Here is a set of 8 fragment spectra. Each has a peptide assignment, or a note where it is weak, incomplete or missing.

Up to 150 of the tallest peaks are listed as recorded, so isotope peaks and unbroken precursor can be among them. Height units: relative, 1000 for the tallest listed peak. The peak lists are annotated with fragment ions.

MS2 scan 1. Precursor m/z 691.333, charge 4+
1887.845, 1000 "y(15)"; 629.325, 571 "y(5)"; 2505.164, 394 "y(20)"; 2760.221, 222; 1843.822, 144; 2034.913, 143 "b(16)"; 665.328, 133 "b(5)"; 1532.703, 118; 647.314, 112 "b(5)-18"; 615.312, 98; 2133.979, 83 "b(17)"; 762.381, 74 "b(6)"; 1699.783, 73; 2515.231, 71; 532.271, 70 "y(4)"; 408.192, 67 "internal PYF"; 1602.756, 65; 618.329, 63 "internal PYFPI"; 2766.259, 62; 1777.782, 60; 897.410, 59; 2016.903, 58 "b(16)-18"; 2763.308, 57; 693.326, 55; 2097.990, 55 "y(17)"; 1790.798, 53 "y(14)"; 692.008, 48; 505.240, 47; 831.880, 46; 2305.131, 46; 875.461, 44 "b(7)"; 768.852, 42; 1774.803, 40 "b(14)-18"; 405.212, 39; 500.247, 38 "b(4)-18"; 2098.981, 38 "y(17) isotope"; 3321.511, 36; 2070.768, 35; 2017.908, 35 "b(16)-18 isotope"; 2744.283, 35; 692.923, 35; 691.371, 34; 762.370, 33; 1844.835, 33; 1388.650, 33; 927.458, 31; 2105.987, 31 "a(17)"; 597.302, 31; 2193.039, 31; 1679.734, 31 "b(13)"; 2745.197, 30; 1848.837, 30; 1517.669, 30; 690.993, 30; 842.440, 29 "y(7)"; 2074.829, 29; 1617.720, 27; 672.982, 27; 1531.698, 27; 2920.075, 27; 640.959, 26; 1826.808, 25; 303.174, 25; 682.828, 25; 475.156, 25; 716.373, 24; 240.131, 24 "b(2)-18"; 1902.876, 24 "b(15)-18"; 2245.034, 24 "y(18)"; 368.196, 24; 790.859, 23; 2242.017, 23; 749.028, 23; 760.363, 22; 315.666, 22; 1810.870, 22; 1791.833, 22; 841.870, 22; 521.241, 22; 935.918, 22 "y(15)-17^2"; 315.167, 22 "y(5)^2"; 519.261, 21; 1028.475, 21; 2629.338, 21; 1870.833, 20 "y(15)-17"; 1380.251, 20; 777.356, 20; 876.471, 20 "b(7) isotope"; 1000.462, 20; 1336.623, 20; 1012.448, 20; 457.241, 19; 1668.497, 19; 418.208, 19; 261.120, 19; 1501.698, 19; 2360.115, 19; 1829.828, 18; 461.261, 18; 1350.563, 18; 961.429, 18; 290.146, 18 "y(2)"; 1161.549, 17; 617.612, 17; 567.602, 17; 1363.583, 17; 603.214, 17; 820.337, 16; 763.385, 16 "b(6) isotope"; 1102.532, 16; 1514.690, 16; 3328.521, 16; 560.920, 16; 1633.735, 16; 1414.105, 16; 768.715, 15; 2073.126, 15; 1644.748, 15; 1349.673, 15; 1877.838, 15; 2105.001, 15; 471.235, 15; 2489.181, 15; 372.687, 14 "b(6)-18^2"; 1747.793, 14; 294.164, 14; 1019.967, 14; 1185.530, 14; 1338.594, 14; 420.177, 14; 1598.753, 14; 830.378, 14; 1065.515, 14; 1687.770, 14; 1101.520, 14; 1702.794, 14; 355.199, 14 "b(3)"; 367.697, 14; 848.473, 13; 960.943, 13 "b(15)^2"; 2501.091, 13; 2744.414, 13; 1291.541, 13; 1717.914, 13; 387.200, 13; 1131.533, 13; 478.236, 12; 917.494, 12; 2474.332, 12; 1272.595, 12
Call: EKPYFPIPEEYTFIQNVPLEDR plus a calcium ion in place of two protons (+37.947 Da), site not determined (fairly high)

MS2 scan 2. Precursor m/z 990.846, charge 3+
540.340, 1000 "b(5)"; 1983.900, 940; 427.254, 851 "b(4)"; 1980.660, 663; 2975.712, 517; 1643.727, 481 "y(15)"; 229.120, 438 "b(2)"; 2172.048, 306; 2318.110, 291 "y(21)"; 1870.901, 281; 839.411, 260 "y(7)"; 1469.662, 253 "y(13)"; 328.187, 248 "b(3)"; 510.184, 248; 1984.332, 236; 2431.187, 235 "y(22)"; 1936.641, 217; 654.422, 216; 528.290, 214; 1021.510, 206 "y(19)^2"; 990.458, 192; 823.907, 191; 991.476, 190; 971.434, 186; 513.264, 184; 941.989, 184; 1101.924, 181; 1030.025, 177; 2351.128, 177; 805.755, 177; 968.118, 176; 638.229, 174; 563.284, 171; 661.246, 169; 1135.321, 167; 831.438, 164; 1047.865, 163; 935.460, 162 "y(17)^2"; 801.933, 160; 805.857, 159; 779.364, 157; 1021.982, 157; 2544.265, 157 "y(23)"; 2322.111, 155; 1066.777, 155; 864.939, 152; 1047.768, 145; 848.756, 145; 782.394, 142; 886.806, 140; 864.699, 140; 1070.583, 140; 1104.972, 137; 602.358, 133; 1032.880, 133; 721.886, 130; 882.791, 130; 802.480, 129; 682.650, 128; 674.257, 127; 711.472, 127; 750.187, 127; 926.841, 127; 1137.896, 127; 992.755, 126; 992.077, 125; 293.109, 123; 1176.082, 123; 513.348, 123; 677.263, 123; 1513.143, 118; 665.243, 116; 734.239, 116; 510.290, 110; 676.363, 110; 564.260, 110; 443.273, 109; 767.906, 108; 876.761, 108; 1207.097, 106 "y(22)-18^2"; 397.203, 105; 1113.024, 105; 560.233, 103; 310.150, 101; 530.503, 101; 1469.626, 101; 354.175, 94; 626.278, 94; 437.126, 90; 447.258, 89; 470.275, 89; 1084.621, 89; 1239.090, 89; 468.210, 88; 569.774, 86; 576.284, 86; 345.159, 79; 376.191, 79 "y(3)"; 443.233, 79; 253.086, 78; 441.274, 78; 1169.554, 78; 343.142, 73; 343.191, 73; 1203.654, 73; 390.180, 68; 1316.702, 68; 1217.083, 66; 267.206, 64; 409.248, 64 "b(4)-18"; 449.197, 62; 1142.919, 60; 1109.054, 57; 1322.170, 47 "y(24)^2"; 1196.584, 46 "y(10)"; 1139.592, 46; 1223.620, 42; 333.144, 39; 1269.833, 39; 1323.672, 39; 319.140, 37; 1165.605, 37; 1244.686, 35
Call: DLVVLLFETALLSSGFS[Dehydrated]LEDPQTHSNR (very low); alternatively DLVVLLFETALLSSGFSLED[Dehydrated]PQTHSNR (very low); alternatively DLVVLLFETALLSSGFSLE[Dehydrated]DPQTHSNR (very low)

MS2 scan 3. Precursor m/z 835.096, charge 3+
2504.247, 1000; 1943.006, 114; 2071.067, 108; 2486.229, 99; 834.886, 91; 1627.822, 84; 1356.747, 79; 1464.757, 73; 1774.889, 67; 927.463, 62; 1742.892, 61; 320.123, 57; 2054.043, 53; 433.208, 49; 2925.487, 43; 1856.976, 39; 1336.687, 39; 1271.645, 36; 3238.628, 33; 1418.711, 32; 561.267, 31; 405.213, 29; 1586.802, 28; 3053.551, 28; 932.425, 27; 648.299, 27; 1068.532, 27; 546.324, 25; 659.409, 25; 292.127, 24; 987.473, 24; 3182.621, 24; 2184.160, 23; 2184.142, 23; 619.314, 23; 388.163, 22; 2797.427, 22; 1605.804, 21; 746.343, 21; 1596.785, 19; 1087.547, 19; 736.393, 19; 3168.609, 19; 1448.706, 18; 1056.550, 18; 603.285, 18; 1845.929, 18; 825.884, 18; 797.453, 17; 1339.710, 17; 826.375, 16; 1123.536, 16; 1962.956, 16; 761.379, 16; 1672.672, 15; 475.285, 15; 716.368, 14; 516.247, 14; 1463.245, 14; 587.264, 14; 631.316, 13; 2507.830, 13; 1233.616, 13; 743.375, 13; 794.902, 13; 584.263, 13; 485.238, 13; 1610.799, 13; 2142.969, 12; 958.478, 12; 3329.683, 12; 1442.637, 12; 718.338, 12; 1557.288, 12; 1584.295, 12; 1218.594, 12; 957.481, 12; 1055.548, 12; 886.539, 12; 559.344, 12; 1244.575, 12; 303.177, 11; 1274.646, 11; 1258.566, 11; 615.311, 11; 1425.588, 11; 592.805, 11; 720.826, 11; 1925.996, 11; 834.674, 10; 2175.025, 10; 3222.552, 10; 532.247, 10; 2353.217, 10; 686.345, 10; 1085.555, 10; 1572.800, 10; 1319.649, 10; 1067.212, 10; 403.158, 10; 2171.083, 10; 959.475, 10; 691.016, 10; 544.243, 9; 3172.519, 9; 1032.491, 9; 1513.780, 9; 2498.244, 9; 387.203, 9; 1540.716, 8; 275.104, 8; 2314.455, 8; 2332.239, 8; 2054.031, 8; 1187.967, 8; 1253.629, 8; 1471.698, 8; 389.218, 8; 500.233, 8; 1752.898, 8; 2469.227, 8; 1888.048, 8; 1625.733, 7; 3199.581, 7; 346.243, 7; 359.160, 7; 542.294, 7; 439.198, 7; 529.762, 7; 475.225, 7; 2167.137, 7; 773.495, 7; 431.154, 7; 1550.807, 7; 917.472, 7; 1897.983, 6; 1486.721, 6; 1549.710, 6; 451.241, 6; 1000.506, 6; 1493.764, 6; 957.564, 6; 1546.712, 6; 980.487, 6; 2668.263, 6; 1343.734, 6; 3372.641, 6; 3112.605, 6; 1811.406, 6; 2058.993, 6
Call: no confident match

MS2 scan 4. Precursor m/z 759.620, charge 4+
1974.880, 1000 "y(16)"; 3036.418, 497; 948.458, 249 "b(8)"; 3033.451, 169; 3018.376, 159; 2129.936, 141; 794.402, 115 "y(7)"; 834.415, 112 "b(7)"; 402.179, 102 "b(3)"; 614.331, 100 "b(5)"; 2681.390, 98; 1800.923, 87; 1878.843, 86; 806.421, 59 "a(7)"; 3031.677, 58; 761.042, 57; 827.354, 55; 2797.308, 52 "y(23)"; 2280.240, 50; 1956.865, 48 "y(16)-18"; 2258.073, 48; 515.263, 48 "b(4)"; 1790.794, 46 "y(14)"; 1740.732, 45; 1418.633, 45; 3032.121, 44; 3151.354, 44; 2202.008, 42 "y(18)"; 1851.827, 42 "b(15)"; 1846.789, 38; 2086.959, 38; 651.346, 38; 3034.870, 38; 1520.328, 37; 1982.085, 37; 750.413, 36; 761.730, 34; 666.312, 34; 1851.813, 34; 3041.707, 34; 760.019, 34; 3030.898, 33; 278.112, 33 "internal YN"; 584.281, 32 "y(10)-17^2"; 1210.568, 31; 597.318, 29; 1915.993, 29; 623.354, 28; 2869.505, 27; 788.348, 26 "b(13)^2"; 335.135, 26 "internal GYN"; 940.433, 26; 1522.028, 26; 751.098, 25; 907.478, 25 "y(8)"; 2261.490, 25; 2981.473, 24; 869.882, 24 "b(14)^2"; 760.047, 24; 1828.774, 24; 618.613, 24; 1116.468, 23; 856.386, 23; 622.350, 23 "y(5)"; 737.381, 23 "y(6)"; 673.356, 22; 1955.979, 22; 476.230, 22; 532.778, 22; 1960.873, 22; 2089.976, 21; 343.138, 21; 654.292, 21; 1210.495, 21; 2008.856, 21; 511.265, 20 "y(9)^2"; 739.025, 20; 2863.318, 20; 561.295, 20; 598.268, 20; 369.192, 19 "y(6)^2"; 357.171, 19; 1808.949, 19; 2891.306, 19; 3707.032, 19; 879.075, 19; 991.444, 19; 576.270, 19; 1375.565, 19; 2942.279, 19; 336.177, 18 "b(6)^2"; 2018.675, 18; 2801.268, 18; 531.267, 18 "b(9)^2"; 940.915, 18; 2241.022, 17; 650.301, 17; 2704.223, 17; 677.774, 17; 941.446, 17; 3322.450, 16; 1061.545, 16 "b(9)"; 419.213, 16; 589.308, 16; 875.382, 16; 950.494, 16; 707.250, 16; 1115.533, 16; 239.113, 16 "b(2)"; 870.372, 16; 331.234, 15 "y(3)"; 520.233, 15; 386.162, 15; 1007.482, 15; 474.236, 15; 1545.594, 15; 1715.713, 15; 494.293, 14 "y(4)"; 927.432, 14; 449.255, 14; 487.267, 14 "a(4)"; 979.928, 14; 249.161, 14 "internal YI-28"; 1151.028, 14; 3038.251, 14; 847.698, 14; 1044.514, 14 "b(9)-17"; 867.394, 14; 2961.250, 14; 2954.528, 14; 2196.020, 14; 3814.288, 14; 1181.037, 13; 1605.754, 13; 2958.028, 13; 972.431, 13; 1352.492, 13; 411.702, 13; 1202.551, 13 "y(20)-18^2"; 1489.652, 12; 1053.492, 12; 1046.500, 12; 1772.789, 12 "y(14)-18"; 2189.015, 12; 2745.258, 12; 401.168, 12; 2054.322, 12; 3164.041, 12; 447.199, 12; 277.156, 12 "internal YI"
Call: THYIVGYNLPSYEYLYNLGDQYALK plus a potassium ion in place of a proton (+37.956 Da), site not determined (fairly high)

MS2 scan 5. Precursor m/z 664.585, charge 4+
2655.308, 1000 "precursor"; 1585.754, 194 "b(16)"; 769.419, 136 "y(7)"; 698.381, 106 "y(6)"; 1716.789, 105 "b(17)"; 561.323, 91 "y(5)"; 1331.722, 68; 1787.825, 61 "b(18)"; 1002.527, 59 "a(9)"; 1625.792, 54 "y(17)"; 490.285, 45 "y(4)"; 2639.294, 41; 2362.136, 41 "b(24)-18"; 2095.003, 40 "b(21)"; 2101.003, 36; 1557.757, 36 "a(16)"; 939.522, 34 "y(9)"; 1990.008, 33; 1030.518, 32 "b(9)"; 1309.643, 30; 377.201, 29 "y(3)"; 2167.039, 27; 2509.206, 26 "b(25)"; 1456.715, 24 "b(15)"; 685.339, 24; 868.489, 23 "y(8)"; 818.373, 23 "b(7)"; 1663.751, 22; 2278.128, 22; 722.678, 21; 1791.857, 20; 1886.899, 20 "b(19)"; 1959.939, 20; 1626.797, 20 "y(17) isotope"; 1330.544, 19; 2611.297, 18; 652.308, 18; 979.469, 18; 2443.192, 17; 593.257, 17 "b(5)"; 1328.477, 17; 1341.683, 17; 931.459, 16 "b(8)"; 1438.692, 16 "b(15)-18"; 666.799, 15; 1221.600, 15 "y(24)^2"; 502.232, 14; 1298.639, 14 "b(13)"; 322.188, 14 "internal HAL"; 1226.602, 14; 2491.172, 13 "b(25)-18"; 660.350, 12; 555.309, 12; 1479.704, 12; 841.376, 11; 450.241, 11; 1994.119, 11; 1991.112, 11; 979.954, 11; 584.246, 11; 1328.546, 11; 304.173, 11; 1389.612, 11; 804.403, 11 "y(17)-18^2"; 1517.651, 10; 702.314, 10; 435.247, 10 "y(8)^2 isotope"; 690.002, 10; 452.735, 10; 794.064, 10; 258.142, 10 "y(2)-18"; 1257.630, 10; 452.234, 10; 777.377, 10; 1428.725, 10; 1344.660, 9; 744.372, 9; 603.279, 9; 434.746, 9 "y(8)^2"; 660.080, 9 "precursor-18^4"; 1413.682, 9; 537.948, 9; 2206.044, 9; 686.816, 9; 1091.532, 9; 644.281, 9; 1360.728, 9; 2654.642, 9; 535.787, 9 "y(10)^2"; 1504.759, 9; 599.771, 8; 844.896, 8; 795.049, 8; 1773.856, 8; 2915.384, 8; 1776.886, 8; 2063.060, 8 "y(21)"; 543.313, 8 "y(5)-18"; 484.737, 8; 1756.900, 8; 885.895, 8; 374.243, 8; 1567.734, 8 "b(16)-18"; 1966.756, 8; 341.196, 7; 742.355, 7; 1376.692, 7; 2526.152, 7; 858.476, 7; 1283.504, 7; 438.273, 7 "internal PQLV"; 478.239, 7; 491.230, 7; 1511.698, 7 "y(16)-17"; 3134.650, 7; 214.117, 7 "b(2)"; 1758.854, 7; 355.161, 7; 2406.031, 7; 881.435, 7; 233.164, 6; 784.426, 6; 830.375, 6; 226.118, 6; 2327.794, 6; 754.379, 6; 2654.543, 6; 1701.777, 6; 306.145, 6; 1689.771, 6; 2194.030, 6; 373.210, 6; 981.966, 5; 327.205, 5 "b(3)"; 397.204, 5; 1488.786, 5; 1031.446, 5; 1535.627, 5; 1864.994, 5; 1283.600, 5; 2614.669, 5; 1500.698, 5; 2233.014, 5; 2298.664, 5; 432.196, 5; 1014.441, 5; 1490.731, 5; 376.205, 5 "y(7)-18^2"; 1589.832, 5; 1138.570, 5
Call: NVLLDPQLVPGGGASEMAVAHALTEK with a calcium ion in place of two protons (+37.947 Da) (unlocalised) (fairly high)

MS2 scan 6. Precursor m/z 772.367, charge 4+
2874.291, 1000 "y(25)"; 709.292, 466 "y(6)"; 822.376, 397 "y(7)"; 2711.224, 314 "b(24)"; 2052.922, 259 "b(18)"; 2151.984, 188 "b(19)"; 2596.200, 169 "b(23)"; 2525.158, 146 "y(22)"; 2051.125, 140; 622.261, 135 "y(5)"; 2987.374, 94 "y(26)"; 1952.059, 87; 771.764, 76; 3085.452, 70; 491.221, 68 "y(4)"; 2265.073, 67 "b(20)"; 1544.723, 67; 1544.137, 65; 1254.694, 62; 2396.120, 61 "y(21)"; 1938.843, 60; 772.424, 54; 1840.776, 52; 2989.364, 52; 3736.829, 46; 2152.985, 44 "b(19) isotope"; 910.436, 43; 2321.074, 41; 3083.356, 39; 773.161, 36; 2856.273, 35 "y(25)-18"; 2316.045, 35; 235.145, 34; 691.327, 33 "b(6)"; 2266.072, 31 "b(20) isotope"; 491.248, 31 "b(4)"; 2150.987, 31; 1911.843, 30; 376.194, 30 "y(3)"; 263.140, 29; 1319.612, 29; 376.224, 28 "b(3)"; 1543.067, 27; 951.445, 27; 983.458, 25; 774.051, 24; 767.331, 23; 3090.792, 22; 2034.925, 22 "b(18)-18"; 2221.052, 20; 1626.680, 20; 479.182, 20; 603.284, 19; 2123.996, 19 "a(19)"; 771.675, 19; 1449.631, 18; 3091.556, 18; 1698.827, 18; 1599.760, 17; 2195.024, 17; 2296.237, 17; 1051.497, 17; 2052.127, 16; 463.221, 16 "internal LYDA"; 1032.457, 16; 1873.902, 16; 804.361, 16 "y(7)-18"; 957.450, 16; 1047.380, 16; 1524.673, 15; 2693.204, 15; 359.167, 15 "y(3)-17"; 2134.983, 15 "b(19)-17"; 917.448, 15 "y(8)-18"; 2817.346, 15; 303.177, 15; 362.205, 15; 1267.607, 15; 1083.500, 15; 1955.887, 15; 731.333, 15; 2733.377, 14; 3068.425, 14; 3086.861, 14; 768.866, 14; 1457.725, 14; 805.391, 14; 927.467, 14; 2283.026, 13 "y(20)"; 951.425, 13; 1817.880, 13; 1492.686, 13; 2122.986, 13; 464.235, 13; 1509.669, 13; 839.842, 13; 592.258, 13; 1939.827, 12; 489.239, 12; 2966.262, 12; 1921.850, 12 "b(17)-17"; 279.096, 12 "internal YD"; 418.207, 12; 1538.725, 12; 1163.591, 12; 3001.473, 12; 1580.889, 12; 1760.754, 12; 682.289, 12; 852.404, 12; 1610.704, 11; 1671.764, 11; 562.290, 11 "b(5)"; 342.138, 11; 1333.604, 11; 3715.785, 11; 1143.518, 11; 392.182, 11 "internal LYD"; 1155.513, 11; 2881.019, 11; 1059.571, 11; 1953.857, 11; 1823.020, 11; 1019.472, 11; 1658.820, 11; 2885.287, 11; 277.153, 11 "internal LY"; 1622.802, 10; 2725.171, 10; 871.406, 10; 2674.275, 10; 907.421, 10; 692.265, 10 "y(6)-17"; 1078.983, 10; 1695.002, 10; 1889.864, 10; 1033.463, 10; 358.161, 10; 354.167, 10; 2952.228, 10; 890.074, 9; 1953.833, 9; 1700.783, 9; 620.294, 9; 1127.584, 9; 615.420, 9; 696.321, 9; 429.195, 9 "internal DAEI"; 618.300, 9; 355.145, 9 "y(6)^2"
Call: VLYDAEISQIHQSVTDTNVILSMDNSR plus a calcium ion in place of two protons (+37.947 Da), site not determined (fairly high)

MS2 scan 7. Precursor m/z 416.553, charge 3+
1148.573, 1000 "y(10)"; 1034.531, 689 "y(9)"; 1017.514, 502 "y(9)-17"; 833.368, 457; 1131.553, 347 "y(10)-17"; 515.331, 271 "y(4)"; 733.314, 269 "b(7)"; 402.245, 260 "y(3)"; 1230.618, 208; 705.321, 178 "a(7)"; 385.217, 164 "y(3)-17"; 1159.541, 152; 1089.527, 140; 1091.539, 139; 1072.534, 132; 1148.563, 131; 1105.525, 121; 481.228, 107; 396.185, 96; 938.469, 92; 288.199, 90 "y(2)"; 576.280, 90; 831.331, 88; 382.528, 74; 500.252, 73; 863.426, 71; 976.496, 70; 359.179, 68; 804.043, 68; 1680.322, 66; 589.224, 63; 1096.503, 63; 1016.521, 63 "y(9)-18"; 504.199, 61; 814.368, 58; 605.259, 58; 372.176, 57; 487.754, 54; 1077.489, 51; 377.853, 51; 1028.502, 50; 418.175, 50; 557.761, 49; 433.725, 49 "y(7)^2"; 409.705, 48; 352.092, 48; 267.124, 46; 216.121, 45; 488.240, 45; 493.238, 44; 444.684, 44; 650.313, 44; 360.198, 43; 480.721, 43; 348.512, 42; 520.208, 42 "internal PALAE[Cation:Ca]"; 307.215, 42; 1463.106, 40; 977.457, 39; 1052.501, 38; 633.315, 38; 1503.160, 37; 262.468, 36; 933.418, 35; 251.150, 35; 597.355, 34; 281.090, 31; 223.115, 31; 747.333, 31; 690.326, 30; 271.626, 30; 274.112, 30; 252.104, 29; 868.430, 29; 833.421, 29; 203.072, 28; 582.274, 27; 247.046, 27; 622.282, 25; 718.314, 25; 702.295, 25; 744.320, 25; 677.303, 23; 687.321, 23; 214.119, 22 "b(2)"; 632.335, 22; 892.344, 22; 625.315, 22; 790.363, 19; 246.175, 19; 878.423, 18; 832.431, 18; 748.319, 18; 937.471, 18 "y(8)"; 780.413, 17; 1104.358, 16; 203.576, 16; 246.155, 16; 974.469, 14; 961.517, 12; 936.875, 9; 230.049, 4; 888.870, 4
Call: VNPALAELNLR plus a calcium ion in place of two protons (+37.947 Da), site not determined (fairly high)

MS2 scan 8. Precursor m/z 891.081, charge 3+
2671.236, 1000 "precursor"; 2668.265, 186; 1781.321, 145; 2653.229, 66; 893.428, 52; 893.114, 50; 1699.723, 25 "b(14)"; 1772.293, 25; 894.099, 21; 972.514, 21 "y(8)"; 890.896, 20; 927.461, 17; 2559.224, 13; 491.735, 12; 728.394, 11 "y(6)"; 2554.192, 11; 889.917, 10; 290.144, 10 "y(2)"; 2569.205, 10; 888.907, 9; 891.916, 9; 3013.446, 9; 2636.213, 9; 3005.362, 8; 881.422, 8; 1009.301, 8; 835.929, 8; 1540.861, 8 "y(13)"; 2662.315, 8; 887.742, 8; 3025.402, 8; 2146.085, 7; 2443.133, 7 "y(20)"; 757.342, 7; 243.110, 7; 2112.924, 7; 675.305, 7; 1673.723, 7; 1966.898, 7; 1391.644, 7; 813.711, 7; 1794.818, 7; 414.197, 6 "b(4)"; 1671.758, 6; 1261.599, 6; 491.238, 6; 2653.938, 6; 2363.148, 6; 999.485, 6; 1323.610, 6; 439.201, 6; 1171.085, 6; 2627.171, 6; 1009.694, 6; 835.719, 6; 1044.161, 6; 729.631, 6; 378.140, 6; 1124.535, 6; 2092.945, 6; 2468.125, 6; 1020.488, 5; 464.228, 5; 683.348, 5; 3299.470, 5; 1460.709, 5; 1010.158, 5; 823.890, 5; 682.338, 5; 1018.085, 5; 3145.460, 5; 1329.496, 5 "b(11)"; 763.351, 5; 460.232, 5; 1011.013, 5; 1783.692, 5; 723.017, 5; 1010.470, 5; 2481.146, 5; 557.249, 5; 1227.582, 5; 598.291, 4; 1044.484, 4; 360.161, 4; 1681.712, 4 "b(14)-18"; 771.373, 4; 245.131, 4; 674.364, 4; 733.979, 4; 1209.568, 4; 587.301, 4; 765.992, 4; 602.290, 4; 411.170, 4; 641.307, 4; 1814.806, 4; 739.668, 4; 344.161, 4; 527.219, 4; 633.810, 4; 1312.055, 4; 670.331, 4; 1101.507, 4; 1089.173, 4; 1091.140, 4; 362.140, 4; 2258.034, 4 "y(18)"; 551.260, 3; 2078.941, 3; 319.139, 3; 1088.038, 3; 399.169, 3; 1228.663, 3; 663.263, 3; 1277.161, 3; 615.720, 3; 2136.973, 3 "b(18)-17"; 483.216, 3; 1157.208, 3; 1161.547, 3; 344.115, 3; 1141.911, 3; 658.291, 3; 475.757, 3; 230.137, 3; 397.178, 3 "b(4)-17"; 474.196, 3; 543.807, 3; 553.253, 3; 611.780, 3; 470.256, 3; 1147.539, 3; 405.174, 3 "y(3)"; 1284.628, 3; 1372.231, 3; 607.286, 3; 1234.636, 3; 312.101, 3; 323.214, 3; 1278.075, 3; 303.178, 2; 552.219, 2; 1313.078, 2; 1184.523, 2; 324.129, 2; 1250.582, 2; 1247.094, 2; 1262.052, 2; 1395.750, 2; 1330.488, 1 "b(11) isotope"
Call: DINAYNC[Carbamidomethyl]EEPTEKLPFPIIDDR plus a sodium ion in place of a proton (+21.982 Da), site not determined (low)

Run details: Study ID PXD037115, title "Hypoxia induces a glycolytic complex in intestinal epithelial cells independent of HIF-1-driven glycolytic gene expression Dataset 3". This one is from Homo sapiens. Digestion enzyme: trypsin. Run on Q Exactive. Multiply charged fragments may be listed at their singly charged m/z, since the data were charge-deconvoluted.